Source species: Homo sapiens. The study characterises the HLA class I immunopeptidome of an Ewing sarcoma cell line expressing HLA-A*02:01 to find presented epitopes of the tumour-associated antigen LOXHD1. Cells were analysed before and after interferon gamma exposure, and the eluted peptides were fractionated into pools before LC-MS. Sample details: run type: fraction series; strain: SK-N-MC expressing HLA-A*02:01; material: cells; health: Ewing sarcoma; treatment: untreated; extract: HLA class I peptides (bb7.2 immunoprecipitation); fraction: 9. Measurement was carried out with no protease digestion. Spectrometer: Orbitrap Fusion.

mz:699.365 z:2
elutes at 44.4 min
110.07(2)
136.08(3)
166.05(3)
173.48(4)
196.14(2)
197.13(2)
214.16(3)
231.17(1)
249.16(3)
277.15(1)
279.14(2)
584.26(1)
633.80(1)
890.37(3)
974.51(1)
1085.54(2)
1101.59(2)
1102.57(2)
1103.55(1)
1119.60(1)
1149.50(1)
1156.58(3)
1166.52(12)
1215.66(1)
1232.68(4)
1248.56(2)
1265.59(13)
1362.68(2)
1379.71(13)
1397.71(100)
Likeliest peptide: QLATALHQQQLM[Oxidation], high, 90%
PTMs: oxidation on M12 | Chemical formula: C59H100N18O19S | Theoretical neutral mass: 1396.7133 Da | Matched intensity: 13% | Cleavages seen: 4 of 11 | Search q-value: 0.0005 | Residues the ladder does not order: Q1-L2, T4-Q10
Labelled peaks: {"imm(H)": 110.07, "y1": 166.05, "a2": 214.16, "y2": 279.14, "b9-NH3": 974.51, "y9": 1085.54, "b10-H2O": 1101.59, "b10-NH3": 1102.57, "b10": 1119.60, "y10": 1156.58, "b11-NH3": 1215.66, "b11": 1232.68}